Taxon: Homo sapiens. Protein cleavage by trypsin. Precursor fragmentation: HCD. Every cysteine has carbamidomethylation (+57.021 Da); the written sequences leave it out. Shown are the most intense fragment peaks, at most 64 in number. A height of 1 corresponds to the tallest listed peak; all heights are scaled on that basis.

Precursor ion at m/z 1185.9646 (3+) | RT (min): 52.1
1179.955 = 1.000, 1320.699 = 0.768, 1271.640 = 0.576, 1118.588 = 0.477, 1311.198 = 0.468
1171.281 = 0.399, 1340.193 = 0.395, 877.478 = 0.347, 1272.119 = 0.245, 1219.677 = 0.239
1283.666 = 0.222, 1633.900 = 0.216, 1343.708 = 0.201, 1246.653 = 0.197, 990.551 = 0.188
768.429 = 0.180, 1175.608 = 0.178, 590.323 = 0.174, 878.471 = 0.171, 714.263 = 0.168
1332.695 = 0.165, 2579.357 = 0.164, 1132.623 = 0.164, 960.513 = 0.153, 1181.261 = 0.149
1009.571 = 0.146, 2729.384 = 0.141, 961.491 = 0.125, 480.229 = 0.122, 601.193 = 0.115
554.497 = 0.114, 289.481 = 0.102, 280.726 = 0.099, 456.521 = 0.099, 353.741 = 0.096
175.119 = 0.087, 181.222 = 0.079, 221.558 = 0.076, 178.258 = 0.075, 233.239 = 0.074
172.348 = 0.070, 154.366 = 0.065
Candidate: VTQSDLYKKTQETLSQAGQKTSAALSTVGSAISR isolated at M+1
Assignment confidence: probable, 90%
Modified residues: none | Chemical formula: C150H256N44O55 | Calculated mass: 3553.8588 Da | Intensity explained: 39% | Species: Homo sapiens | Measured neutral mass: 3554.872 Da (M+1 peak) | Stretches of unproven order: V1-K9, T10-L14, S15-A17, G18-K20, S26-V28, G29-S33
Peak annotations: 175.12 y1, 590.32 y6, 877.48 y9, 990.55 y10, 1132.62 y12, 1219.68 y13, 1320.70 y14, 1633.90 y17, 960.51 y20^2+, 1246.65 y25^2+, 961.49 b17^2+, 1179.96 precursor-17^3+